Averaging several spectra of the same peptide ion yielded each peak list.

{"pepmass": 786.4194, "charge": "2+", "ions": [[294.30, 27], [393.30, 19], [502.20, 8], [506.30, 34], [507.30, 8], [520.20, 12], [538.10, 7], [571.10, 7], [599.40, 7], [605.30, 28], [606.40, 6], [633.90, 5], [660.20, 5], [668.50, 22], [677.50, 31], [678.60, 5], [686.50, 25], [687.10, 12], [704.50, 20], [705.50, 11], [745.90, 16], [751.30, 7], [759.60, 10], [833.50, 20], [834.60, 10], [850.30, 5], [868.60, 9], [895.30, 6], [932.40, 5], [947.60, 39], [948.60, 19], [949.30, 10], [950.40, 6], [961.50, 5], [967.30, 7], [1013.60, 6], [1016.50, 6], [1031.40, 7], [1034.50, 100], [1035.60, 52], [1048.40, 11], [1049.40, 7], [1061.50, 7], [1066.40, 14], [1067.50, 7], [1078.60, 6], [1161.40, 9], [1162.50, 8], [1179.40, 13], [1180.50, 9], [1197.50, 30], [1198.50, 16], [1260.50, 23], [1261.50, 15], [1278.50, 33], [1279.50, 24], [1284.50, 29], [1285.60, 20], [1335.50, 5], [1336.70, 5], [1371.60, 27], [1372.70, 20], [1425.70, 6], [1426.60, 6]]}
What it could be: {"SLSSYSNEVVLVFK": "99%"}
Theoretical neutral mass: 1570.8243 Da; Cleavages seen: 12 of 13; Protein: Arginine ABC transporter permease protein ArtM (artM, P0AE30); Protein positions: 147-160; Order not shown by the fragments: S1-L2
Peak annotations:
393.30 → y3
506.30 → y4
507.30 → y4 iso1
520.20 → b5-H2O
538.10 → b5
599.40 → y10 2+
605.30 → y5
606.40 → y5 iso1
633.90 → y11-H2O 2+
677.50 → y12-H2O 2+
686.50 → y12 2+ or y6-H2O
704.50 → y6
705.50 → y6 iso1
833.50 → y7
834.60 → y7 iso1
850.30 → b8-H2O
947.60 → y8
948.60 → y8 iso1
949.30 → b9-H2O
967.30 → b9
1016.50 → y9-H2O
1034.50 → y9
1035.60 → y9 iso1
1048.40 → b10-H2O
1066.40 → b10
1067.50 → b10 iso1
1161.40 → b11-H2O
1179.40 → b11
1180.50 → b11 iso1
1197.50 → y10
1198.50 → y10 iso1
1260.50 → b12-H2O
1278.50 → b12
1279.50 → b12 iso1
1284.50 → y11
1285.60 → y11 iso1
1371.60 → y12
1372.70 → y12 iso1
1425.70 → b13
1426.60 → b13 iso1

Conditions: The sample analysed here came from Escherichia coli. The peptide ions were fragmented by CID. Fragment tolerance: 0.5 m/z.